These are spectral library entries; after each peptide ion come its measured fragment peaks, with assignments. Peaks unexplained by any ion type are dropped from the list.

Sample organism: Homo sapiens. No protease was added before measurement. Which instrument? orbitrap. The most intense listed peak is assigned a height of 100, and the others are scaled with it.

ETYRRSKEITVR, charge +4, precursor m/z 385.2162
- picco 136.0761: 21 imm(Y)
- picco 158.0929: 13 y1-17
- picco 173.1289: 15 int TV-28
- picco 175.1195: 56 y1
- picco 188.1221: 3 y3(2+)
- picco 197.1291: 7 int IT-18
- picco 201.1241: 9 int TV
- picco 213.0879: 3 b2-18
- picco 215.1401: 3 int IT
- picco 257.1613: 7 y2-17
- picco 274.1884: 47 y2
- picco 357.2255: 7 y3-18
- picco 375.2361: 100 y3
- picco 436.5920: 3 y10(3+)
- picco 488.3206: 15 y4
- picco 599.3528: 3 y5-18
- picco 617.3640: 3 y5
- picco 688.3523: 6 b5-18
- picco 893.4976: 6 a7
- picco 903.4816: 54 b7-18
- picco 921.4922: 49 b7
- picco 1022.5402: 64 a8
- picco 1032.5243: 74 b8-18
- picco 1050.5374: 40 b8
- picco 1390.7925: 12 y11-18
- picco 1408.8080: 36 y11
Match probability: 99%

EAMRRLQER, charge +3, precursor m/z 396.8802
- picco 158.0929: 3 y1-17
- picco 173.0925: 6 a2
- picco 175.1194: 15 y1
- picco 304.1621: 4 y2
- picco 415.1953: 4 y3-17
- picco 432.2212: 7 y3
- picco 545.3044: 5 y4
- picco 616.3354: 2 a5
- picco 626.3207: 2 b5-18
- picco 644.3301: 3 b5
- picco 684.3811: 2 y5-17
- picco 701.4078: 7 y5
- picco 840.4825: 13 y6-17
- picco 867.4607: 2 b7-18
- picco 885.4745: 3 b7
- picco 971.5222: 36 y7-17
- picco 986.5230: 8 a8
- picco 1014.5129: 4 b8
- picco 1042.5590: 30 y8-17
- picco 1059.5852: 21 y8
- picco 1188.6277: 100 prec
Match probability: 99%

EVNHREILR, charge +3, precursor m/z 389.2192
- picco 175.1194: 61 y1
- picco 201.1239: 22 a2
- picco 275.1688: 10 y6(3+)
- picco 288.2042: 13 y2
- picco 313.1835: 11 y7(3+)
- picco 343.7195: 14 y5(2+)
- picco 401.2885: 8 y3
- picco 512.3193: 7 y4-18
- picco 530.3302: 20 y4
- picco 669.4084: 9 y5-17
- picco 806.4618: 18 y6-17
- picco 823.4919: 54 y6
- picco 920.5093: 40 y7-17
- picco 937.5342: 100 y7
- picco 1036.5990: 28 y8
Match probability: 99%

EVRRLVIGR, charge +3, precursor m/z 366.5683
- picco 158.0928: 4 y1-17
- picco 175.1194: 16 y1
- picco 201.1238: 6 a2
- picco 215.1146: 6 y2-17
- picco 232.1411: 15 y2
- picco 328.1985: 3 y3-17
- picco 345.2254: 38 y3
- picco 444.2938: 15 y4
- picco 523.3088: 2 b4-18
- picco 524.2938: 5 b4-17
- picco 549.3518: 10 prec(2+)
- picco 557.3781: 8 y5
- picco 637.3786: 6 b5-17
- picco 713.4801: 8 y6
- picco 725.4783: 4 a6
- picco 736.4482: 2 b6-17
- picco 753.4754: 5 b6
- picco 852.5547: 18 y7-17
- picco 895.5865: 2 a8
- picco 923.5804: 9 b8
- picco 951.6223: 21 y8-17
- picco 968.6487: 52 y8
- picco 1097.6914: 100 prec
Match probability: 95%

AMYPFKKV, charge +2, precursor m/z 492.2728
- picco 120.0810: 12 imm(F)
- picco 136.0760: 100 imm(Y)
- picco 175.0903: 51 a2
- picco 203.0853: 25 b2
- picco 217.1341: 20 int PF-28
- picco 229.1550: 2 y2-17
- picco 233.1290: 6 int YP-28
- picco 245.1290: 18 int PF
- picco 246.1818: 17 y2
- picco 257.1978: 18 int KK
- picco 261.1241: 7 int YP
- picco 276.1713: 19 int FK
- picco 357.2502: 7 y3-17
- picco 373.2241: 22 int PFK
- picco 374.2771: 20 y3
- picco 404.2667: 3 int FKK
- picco 408.1923: 4 int YPF
- picco 501.3193: 13 int PFKK
- picco 521.3451: 10 y4
- picco 536.2875: 9 int YPFK
- picco 618.3984: 60 y5
- picco 781.4630: 21 y6
Match probability: 99%

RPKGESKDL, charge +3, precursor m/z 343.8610
- picco 132.1023: 29 y1
- picco 211.1377: 12 b4-18(2+)
- picco 220.1429: 10 b4(2+)
- picco 237.1355: 13 b2-17
- picco 247.1297: 8 y2
- picco 254.1620: 100 b2
- picco 319.1749: 6 b6-18(2+)
- picco 331.1618: 16 int SKD
- picco 364.2461: 8 b3-18
- picco 365.2295: 7 b3-17
- picco 375.2259: 8 y3
- picco 382.2574: 29 b3
- picco 439.2800: 10 b4
- picco 462.2564: 21 y4
- picco 540.3254: 35 a5
- picco 551.2947: 6 b5-17
- picco 568.3220: 43 b5
- picco 627.3591: 46 a6
- picco 637.3428: 24 b6-18
- picco 638.3301: 11 b6-17
- picco 648.3220: 12 y6
- picco 655.3539: 44 b6
- picco 765.4382: 31 b7-18
- picco 783.4493: 71 b7
- picco 880.4668: 27 b8-18
- picco 898.4769: 70 b8
- picco 1029.5663: 14 prec
Match probability: 99%